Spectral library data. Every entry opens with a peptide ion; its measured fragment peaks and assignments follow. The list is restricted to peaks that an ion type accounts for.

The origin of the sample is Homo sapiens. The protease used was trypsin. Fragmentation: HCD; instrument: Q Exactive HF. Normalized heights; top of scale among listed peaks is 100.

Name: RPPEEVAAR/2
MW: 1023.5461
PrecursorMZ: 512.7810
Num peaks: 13
157.108 56 y1-H2O
158.092 24 y1-NH3
175.119 100 y1
246.156 92 y2
434.730 26 y8 2+
504.268 66 precursor-NH3 2+
609.291 22 b5
708.357 31 b6
771.396 29 y7
779.405 27 b7
822.441 28 a8
850.447 24 b8
868.444 63 y8
Chance of being right: 99%

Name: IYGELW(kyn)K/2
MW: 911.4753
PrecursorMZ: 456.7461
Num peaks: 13
147.113 45 y1
249.160 100 a2
277.154 10 b2
300.156 34 GEL internal
320.161 69 y2-NH3
337.187 58 y2
350.134 72 YGE internal
435.224 9 a4
450.272 30 y3
463.221 20 b4
579.312 8 y4
636.336 82 y5
799.399 64 y6
Chance of being right: 90%

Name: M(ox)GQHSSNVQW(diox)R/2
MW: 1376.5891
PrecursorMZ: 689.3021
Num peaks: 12
175.119 21 y1
333.124 17 b3
493.216 12 b9 2+
514.242 16 y8-H2O 2+
521.249 14 y3
523.243 13 y8 2+
523.745 16 y8 2+ 13C
607.269 11 y10-NH3 2+
657.303 33 precursor-CH4SO 2+
821.386 32 y6
908.422 100 y7
1045.488 52 y8
Chance of being right: 90%